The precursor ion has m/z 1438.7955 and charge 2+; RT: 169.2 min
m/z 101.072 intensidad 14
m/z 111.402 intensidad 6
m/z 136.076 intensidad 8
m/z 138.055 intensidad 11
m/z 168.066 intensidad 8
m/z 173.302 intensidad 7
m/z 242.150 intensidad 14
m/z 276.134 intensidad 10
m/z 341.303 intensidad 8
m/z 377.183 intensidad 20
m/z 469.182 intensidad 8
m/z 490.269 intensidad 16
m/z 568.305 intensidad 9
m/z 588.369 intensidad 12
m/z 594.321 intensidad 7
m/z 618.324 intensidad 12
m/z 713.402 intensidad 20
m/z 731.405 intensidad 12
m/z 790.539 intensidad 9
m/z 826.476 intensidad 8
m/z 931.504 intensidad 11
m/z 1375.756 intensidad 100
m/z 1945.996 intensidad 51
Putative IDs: {"TFQLQLLSPSSSVIPAFNSGTITQVIK": 0.60}
Neutral mass: 2875.576 Da
Ions assigned:
- 1375.756: y13+
- 713.402: b6-H2O+
- 377.183: b3+
- 490.269: b4+
- 101.072: imm. Q
- 242.150: QL internal
- 588.369: y5+
- 618.324: b5+
- 731.405: b6+
- 276.134: FQ internal
- 826.476: b7-H2O+

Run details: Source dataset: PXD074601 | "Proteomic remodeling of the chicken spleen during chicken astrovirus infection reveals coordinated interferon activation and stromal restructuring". Sample organism: Gallus gallus. Experimental condition: strain: specific-pathogen-free White Leghorn; material: spleen; time: 4 days post-infection. Protein digestion was performed with trypsin. Spectra were acquired on Q Exactive.